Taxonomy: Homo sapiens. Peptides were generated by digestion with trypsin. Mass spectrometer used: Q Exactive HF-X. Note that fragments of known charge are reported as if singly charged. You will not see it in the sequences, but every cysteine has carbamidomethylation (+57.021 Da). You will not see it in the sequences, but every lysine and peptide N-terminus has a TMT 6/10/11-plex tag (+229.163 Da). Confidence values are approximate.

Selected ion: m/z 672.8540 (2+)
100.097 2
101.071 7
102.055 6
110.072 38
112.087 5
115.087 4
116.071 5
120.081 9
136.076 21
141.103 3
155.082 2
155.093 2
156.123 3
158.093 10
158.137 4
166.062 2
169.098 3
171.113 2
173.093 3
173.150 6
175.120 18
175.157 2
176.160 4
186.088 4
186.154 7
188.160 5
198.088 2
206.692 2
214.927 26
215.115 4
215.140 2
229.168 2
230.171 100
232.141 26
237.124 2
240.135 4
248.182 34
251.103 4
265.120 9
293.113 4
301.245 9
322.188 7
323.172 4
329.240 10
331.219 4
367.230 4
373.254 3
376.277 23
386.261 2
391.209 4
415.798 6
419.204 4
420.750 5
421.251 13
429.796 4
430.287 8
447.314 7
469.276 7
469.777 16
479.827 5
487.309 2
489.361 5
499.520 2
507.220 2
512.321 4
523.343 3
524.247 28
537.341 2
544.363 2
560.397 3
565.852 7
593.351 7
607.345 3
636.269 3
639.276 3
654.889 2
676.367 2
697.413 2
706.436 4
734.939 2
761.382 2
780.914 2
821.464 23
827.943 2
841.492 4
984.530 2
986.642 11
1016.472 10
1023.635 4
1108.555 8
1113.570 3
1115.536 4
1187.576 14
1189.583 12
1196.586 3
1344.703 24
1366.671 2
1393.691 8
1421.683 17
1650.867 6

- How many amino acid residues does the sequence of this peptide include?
  The peptide is 9 residues long.

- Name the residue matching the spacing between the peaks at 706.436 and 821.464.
  For a gap of 115.028, the match is aspartate (D), with residue mass 115.027.

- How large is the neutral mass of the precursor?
  Subtract 1.00728 from the m/z and multiply the result by 2: 1343.693 Da.

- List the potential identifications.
  VTYIDYEGR (almost certain)

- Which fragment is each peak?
  102.055 [imm E]; 112.087 [imm R-NH3]; 136.076 [imm Y]; 158.093 [y1-NH3]; 175.120 [y1]; 215.115 [y2-NH3]; 230.171 [whole tag]; 232.141 [y2]; 301.245 [a1]; 329.240 [b1]; 430.287 [b2]; 507.220 [y4-NH3]; 524.247 [y4]; 593.351 [b3]; 639.276 [y5]; 706.436 [b4]; 821.464 [b5]; 984.530 [b6]; 1016.472 [y8]; 1113.570 [b7]; 1344.703 [parent]